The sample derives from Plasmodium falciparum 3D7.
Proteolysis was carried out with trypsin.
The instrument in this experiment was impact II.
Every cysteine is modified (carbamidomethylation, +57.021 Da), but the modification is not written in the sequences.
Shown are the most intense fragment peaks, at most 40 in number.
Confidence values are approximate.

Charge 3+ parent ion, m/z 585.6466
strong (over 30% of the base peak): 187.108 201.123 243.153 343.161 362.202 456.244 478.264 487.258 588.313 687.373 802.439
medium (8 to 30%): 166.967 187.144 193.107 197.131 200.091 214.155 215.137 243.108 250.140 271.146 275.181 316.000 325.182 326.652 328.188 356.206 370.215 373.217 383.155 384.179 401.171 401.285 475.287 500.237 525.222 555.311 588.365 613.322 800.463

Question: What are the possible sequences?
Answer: {"DVQIVGDDLLVTNPTR": 0.99}

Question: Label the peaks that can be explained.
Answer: 187.11: a2; 343.16: b3; 373.22: y3; 456.24: b4; 487.26: y4; 555.31: b5; 588.31: y5; 687.37: y6; 800.46: y7

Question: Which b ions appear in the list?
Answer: b3, b4 and b5.